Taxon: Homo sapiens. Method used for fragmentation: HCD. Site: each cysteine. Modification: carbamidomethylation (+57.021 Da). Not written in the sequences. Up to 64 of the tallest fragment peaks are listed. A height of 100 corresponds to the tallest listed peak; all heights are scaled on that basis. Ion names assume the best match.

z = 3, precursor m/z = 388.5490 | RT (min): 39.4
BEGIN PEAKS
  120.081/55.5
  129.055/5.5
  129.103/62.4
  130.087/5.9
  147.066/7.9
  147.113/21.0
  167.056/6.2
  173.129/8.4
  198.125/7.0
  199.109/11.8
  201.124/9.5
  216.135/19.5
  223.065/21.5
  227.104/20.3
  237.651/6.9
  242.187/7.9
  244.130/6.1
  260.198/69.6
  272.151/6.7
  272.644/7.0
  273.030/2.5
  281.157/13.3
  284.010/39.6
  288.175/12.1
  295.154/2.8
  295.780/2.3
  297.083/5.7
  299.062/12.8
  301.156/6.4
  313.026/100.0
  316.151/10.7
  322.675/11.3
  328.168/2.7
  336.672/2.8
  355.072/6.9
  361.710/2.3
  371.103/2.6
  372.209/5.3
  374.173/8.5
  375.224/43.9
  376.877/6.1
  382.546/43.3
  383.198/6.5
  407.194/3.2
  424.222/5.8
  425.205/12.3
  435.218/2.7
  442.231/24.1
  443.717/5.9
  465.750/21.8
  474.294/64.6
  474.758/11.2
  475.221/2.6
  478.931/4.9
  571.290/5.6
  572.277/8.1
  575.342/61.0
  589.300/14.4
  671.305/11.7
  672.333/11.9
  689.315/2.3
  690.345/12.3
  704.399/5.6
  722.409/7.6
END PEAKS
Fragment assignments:
120.081 imm(F)
129.103 y1-18
130.087 y1-17
147.113 y1
173.129 internal TV-28
198.125 b2-18
199.109 b2-17
201.124 internal TV
216.135 b2
227.104 internal PE
237.651 y4^2
242.187 y2-18
260.198 y2
288.175 y5^2
295.154 b5^2
316.151 internal TVD
336.672 b6-18^2
361.710 y6^2
374.173 internal PEF
375.224 y3
382.546 precursor-18^3
424.222 b4-18
425.205 b4-17
442.231 b4
443.717 b8-18^2
465.750 y8-18^2
474.294 y4
474.758 y8^2
475.221 internal PEFT
571.290 b5-18
572.277 b5-17
575.342 y5
589.300 b5
672.333 b6-18
689.315 internal PEFTVD
690.345 b6
704.399 y6-18
722.409 y6
Shortlist:
  SKPEFTVDLK	99%
Monoisotopic mass: 1162.6234 Da; Share of listed intensity explained: 70%; Source protein: Rho GTPase-activating protein 12 (ARHGAP12, Q8IWW6); Residues the ladder does not order: S1-K2, P3-E4